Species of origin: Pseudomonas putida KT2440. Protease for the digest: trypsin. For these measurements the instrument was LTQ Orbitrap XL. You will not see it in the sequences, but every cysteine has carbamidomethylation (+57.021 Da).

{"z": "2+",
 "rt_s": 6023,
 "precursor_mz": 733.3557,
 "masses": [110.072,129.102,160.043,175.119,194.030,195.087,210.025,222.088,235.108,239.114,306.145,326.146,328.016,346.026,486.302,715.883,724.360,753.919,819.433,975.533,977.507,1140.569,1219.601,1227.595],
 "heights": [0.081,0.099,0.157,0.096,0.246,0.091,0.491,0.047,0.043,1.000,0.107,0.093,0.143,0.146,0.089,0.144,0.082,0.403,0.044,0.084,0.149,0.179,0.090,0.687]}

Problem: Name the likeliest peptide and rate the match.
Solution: THSYSAGFEPLTR
Estimated confidence: secure, 99%
Not ruled out: none close

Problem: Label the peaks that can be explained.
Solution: y1 +R at 175.119 | y4 +PLT at 486.302 | y7 +GFE at 819.433 | y9 +SA at 977.507 | y10 +Y at 1140.569 | y11 +S at 1227.595 | b2 +TH at 239.114 | b3 +S at 326.146 | H immonium at 110.072

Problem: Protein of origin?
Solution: HD domain protein (PP_2524, Q88JX3), residues 108 to 120.

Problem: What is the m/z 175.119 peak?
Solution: Identity of m/z 175.119: y1 - the last residue (R), charge 1+.

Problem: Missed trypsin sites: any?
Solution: Zero missed sites.